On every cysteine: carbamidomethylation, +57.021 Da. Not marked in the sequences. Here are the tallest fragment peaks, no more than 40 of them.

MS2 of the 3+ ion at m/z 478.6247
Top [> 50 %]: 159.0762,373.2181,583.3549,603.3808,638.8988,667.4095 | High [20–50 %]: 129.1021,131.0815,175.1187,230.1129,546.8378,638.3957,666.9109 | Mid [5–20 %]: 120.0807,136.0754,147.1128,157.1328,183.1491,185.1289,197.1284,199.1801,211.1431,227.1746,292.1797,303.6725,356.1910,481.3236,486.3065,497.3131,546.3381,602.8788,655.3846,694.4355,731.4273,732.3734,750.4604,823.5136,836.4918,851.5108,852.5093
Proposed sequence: TGAIVRGPVPLPTR
Match confidence: secure, 99%
Next best: -
Formula: C64H112N20O17
Mass error: +0.6 ppm
Backbone bonds with an ion: 10 of 13
Protein match: Small ribosomal subunit protein uS10 (rpsJ, A0A081V0Y7)
Position in protein: 32-45
Observed mass: 1432.852 Da
Labelled peaks: a2+ at 131.0815 | int(AI-CO) at 157.1328 | b2+ at 159.0762 | y1+ at 175.1187 | int(PL-CO) at 183.1491 | int(AI) at 185.1289 | int(PV) at 197.1284 | int(PL) at 211.1431 | b3+ at 230.1129 | y5++ at 292.1797 | y3-NH3+ at 356.1910 | y3+ at 373.2181 | y4+ at 486.3065 | y10++ at 546.3381 | y5+ at 583.3549 | y11++ at 602.8788 | y12++ at 638.3957 | b7+ at 655.3846 | y13++ at 666.9109 | a9+ at 823.5136 | y8+ at 836.4918 | b9+ at 851.5108

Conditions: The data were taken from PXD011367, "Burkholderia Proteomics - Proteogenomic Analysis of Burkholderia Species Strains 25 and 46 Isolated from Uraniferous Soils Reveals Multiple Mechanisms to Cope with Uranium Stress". Source species: Burkholderia sp. H5.7(2011). The protease used was trypsin. Tandem mass spectra were obtained on Q Exactive.